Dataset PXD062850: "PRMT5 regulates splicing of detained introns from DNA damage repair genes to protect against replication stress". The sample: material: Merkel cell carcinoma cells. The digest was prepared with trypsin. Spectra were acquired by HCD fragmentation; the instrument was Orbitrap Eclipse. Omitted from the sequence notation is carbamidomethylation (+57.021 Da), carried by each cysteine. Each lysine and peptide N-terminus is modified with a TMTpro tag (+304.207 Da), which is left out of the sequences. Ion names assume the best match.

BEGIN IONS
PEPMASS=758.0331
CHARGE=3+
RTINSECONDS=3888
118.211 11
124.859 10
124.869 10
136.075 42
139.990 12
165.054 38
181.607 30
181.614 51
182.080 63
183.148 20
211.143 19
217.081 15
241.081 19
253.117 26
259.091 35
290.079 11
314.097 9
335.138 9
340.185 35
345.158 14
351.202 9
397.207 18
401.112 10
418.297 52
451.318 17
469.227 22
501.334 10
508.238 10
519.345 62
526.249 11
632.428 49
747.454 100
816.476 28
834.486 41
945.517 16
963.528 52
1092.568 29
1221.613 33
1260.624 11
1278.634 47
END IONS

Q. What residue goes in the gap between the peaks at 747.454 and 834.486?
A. Between the peaks lies a gap of 87.032, matching serine (S), for which the residue mass is 87.032.

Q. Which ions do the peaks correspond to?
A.
b4 747.454
y1 182.080
b2 519.345
b1 418.297
b6 963.528
b3 632.428
b9 1278.634
imm Y 136.075
b5 834.486
internal EE 259.091
internal PLE 340.185
b8 1221.613
b7 1092.568
b5-H2O 816.476
y2 253.117
internal PLEE 469.227
internal PL-CO 183.148
internal PL 211.143
internal EE-H2O 241.081
internal EGPL 397.207
b6-H2O 945.517
internal SE 217.081
internal CLA 345.158
internal EC 290.079
b9-H2O 1260.624
b2-H2O 501.334

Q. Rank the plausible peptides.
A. LTLDSEEEGPLEECLAY
ID confidence: 0.99

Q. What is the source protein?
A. FAD synthase (FLAD1, Q8NFF5), residues 325 to 341.

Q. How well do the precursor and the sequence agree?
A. m/z calculated: 758.0336. Resulting error: -0.6 ppm.

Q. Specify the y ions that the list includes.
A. y1 and y2.